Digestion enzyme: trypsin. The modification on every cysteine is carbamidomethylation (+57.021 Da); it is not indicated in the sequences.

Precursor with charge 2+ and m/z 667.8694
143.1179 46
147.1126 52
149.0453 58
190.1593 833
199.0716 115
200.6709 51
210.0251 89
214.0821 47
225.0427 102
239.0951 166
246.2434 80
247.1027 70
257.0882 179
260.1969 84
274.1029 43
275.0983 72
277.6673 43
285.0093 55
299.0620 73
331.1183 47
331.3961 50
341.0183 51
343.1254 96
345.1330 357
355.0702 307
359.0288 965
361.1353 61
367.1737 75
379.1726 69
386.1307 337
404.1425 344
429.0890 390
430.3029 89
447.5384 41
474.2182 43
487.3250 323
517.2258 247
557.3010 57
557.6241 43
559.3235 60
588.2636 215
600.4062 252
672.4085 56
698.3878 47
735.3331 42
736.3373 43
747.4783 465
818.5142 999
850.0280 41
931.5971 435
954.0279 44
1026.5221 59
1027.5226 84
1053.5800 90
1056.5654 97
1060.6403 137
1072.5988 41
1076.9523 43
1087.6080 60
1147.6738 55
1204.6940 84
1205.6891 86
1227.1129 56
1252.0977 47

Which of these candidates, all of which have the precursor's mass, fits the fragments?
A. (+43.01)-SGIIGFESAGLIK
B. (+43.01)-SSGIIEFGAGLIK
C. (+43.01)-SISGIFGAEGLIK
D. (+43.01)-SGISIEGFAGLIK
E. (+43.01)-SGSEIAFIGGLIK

E: (+43.01)-SGSEIAFIGGLIK. Series b and y, matched ions: 5 for A, 7 for B, 4 for C, 5 for D and 16 for E.

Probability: 85%
Fragment ions:
* 147.1126 = y1
* 260.1969 = y2
* 430.3029 = y4
* 487.3250 = y5
* 600.4062 = y6
* 747.4783 = y7
* 818.5142 = y8
* 931.5971 = y9
* 1060.6403 = y10
* 1147.6738 = y11
* 1204.6940 = y12
* 275.0983 = b3
* 404.1425 = b4
* 517.2258 = b5
* 588.2636 = b6
* 735.3331 = b7
* 257.0882 = b3-H2O
* 386.1307 = b4-H2O
* 247.1027 = a3
* 274.1029 = internal-GSE
* 1205.6891 = y12 13C